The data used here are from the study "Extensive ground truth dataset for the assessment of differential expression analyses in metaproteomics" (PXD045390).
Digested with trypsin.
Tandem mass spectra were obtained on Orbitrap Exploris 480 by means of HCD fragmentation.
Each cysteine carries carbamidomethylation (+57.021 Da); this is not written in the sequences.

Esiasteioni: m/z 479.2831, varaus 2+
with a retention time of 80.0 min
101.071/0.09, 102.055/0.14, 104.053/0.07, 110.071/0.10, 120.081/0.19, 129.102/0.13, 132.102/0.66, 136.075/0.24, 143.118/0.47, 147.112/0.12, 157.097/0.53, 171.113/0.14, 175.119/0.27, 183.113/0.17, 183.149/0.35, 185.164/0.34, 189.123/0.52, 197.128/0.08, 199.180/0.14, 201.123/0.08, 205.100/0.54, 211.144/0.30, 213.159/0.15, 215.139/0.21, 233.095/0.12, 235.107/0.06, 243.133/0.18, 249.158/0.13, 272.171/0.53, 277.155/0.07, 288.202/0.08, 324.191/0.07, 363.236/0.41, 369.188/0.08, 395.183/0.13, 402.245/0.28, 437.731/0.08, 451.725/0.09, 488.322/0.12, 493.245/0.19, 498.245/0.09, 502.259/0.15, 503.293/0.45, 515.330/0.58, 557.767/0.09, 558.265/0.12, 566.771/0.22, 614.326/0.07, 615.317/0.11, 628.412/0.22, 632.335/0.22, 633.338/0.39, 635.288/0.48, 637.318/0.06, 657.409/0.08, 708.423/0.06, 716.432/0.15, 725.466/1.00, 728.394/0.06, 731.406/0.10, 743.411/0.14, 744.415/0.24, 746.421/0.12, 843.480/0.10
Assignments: 104.053 [imm. M], 175.119 [y1], 205.100 [a2], 233.095 [b2], 363.236 [y7++], 402.245 [y4], 515.330 [y5], 628.412 [y6], 725.466 [y7]
Putative IDs: {"TMPLLGVAR": "99%"}
Chemical formula: C42H76N12O11S; Theoretical neutral mass: 956.5477 Da; Mass error: +4.1 ppm; Share of listed intensity explained: 25%; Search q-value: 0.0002; Observed mass: 956.552 Da